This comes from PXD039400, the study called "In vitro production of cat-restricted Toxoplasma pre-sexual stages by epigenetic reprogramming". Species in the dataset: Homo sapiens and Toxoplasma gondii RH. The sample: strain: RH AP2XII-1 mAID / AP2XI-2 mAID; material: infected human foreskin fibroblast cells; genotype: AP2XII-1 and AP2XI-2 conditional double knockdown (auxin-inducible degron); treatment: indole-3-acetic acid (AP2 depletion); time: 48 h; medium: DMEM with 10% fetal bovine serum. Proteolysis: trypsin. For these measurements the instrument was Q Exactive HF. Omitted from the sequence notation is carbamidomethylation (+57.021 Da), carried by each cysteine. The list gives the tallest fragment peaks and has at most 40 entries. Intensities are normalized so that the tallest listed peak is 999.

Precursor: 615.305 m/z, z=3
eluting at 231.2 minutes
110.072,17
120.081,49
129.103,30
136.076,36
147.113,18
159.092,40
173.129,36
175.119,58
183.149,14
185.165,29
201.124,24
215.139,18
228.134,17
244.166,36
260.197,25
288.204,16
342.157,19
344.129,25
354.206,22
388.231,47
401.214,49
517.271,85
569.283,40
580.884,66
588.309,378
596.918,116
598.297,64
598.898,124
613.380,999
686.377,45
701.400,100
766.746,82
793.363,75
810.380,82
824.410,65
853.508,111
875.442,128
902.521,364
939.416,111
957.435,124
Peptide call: ESFLHVDEWLAEVNR [0.90]
Modified residues: none | Molecular formula: C83H122N22O26 | Theoretical neutral mass: 1842.8901 Da | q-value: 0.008 | From protein: Rab1 protein (BN1205_076430, A0A125YFT6) | Location: 98-112 | Precursor neutral mass: 1842.893 Da | Stretches of unproven order: E1-E8, V13-N14
Assigned peaks:
110.072,17 (immonium H)
120.081,49 (immonium F)
129.103,30 (?)
136.076,36 (?)
147.113,18 (?)
159.092,40 (immonium W)
173.129,36 (?)
175.119,58 (y1)
183.149,14 (?)
185.165,29 (?)
201.124,24 (?)
215.139,18 (?)
228.134,17 (?)
244.166,36 (?)
260.197,25 (?)
288.204,16 (?)
342.157,19 (?)
344.129,25 (?)
354.206,22 (?)
388.231,47 (y3)
401.214,49 (?)
517.271,85 (y4)
569.283,40 (?)
580.884,66 (?)
588.309,378 (y5)
596.918,116 (?)
598.297,64 (?)
598.898,124 (?)
613.380,999 (?)
686.377,45 (?)
701.400,100 (y6)
766.746,82 (?)
793.363,75 (?)
810.380,82 (b7-H2O)
824.410,65 (?)
853.508,111 (?)
875.442,128 (?)
902.521,364 (?)
939.416,111 (b8-H2O)
957.435,124 (b8)